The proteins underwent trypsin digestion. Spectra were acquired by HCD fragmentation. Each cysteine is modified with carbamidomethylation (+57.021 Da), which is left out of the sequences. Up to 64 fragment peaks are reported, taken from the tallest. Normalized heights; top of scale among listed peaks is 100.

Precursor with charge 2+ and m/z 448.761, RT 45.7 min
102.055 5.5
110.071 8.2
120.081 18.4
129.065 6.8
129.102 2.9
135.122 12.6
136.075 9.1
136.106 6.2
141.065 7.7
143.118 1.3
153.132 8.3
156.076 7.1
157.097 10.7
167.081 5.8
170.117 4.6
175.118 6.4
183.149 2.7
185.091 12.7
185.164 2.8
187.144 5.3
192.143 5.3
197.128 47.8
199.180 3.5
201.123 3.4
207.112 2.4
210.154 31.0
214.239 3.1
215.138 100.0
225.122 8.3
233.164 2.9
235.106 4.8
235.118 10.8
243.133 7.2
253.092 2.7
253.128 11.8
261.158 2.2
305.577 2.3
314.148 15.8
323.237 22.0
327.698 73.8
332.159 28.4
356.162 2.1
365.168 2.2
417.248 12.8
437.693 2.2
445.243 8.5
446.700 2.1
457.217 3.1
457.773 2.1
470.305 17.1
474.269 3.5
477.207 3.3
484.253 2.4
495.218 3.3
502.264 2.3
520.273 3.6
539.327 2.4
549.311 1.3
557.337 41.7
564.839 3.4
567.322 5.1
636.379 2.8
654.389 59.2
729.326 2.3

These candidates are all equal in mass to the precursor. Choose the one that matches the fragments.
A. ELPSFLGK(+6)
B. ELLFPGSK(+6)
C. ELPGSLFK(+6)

Choice A, ELPSFLGK(+6). b and y ions that find a matching peak: 8 for A, 4 for B and 5 for C.

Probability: 99%
Peaks accounted for: {"a1": 102.06, "Imm-F": 120.08, "y1-18": 135.12, "y1-17": 136.11, "y1": 153.13, "PS-28 internal": 157.10, "PS-18 internal": 167.08, "PS internal": 185.09, "y2-18": 192.14, "SF-28 internal": 207.11, "y2": 210.15, "a2": 215.14, "b2-18": 225.12, "FL-28 internal": 233.16, "SF internal": 235.11, "b2": 243.13, "FL internal": 261.16, "PSF-18 internal": 314.15, "y3": 323.24, "y6^2": 327.70, "PSF internal": 332.16, "LPSF internal": 445.24, "y4": 470.31, "PSFLG internal": 502.26, "y5-18": 539.33, "y5": 557.34, "y6-18": 636.38, "y6": 654.39}